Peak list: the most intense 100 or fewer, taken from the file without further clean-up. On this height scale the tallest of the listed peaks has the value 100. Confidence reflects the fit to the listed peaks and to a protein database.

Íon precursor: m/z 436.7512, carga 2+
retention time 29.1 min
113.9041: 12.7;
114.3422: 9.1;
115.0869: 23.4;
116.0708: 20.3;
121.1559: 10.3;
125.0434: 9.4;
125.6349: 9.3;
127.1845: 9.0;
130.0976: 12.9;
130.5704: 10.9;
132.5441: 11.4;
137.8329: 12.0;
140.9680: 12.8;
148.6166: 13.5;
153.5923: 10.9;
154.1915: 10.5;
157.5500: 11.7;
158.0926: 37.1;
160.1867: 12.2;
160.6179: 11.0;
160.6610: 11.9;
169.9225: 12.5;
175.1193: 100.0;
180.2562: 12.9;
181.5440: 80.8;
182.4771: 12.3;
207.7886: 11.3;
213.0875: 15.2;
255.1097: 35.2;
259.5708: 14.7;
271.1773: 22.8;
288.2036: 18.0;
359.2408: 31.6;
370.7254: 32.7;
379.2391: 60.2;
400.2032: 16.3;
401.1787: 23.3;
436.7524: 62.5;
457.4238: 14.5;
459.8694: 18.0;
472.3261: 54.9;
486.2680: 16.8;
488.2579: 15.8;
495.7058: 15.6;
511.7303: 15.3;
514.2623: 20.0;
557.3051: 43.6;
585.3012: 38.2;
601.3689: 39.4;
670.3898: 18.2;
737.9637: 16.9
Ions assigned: 158.0926: y1-NH3 | 175.1193: y1 | 255.1097: b2-NH3 | 271.1773: y2-NH3 | 288.2036: y2 | 359.2408: y3 | 370.7254: y6-NH3++ | 379.2391: y6++ | 401.1787: b3 | 436.7524: prec++ | 472.3261: y4 | 486.2680: a4 | 514.2623: b4 | 557.3051: a5 | 585.3012: b5 | 601.3689: y5
Interpretation: DRELALR
P(correct): 99%
Modifications: none
Molecular formula: C36H65N13O12
Monoisotopic mass: 871.4876 Da
Share of listed intensity explained: 54%
Cleavages seen: 6 of 6
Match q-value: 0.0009
Species: Mus musculus
Measured neutral mass: 871.488 Da

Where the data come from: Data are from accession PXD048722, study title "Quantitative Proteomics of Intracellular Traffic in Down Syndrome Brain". organism=Mus musculus. Recorded for this sample: strain: Ts65Dn x B6C3F1 offspring; material: cerebral cortex synaptic fraction; extract: Triton-insoluble synaptic fraction. Digestion protease: trypsin. Acquisition instrument: Orbitrap Fusion.